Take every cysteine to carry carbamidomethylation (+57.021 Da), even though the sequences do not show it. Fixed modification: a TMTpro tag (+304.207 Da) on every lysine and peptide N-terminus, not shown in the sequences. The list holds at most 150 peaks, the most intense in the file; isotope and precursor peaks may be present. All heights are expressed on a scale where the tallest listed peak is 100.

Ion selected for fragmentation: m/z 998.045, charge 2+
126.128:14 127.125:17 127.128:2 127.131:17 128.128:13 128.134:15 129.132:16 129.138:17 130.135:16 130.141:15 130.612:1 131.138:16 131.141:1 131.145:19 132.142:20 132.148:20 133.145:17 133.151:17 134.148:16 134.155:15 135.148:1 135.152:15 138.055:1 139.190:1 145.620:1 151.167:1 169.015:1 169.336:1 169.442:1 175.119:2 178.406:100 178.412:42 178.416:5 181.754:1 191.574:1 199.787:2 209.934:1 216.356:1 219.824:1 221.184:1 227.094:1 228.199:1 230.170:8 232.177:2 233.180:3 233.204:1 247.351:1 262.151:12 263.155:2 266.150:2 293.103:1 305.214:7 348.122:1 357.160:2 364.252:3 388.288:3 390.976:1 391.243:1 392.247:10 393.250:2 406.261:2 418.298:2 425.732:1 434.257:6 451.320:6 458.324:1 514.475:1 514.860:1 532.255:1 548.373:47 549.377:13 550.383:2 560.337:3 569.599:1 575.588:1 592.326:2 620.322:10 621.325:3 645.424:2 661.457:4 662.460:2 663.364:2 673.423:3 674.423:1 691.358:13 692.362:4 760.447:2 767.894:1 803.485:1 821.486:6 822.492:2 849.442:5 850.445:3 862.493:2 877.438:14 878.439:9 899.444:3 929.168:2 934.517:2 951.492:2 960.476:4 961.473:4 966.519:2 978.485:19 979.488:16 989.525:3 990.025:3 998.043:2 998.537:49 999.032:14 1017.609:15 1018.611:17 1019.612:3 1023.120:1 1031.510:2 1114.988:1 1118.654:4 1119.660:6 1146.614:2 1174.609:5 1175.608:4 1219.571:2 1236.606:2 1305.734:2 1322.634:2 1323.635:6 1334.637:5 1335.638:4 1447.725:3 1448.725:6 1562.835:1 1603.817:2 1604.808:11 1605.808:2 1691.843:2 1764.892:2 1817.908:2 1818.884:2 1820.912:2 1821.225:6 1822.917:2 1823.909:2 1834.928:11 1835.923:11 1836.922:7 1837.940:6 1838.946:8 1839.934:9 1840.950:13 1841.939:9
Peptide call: EGEAWTPVCLPK
Posterior probability: 0.99
Modified residues: only the fixed ones | Formula: C78[13C]14H145N17[15N]4O25S | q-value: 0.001 | Protein's organism: Homo sapiens | Residues whose order the peaks leave open: G2-E3, P7-V8
Marked peaks: 126.13 (reporter ion); 127.13 (reporter ion); 127.13 (reporter ion); 127.13 (reporter ion); 128.13 (reporter ion); 128.13 (reporter ion); 129.13 (reporter ion); 129.14 (reporter ion); 130.14 (reporter ion); 130.14 (reporter ion); 131.14 (reporter ion); 131.14 (reporter ion); 131.15 (reporter ion); 132.14 (reporter ion); 132.15 (reporter ion); 133.15 (reporter ion); 133.15 (reporter ion); 134.15 (reporter ion); 134.16 (reporter ion); 135.15 (reporter ion); 135.15 (reporter ion); 305.21 (tag ion); 357.16 (internal PVC); 406.26 (a1); 434.26 (b1); 451.32 (y1); 548.37 (y2); 549.38 (y2 isotope); 550.38 (y2 2nd isotope); 592.33 (a3); 620.32 (b3); 621.33 (b3 isotope); 661.46 (y3); 662.46 (y3 isotope); 663.36 (a4); 691.36 (b4); 692.36 (b4 isotope); 821.49 (y4); 822.49 (y4 isotope); 849.44 (a5); 850.45 (a5 isotope); 877.44 (b5); 878.44 (b5 isotope); 960.48 (b6-H2O); 961.47 (b6-H2O isotope); 978.49 (b6); 979.49 (b6 isotope); 989.53 (parent-NH3^2); 990.03 (parent-NH3^2 isotope); 998.04 (parent^2); 1017.61 (y6); 1018.61 (y6 isotope); 1019.61 (y6 2nd isotope); 1118.65 (y7); 1146.61 (a8); 1174.61 (b8); 1175.61 (b8 isotope); 1334.64 (b9); 1335.64 (b9 isotope); 1447.73 (b10)

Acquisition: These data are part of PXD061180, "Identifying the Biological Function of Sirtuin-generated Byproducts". The sample originates from Homo sapiens. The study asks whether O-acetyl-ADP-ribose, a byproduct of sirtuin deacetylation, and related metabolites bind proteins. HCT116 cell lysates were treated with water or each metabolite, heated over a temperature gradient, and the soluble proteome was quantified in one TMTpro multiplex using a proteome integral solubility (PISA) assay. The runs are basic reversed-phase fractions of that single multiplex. Conditions of this sample: strain: HCT116; material: cell lysate; extract: soluble fraction after 48-58 °C heat gradient; multiplexed treatments: water control, O-acetyl-ADP-ribose, ADP-ribose, nicotinamide, NAD, AMP (1 mM each). The proteins underwent trypsin digestion. Run on Orbitrap Fusion Lumos, fragmented with HCD.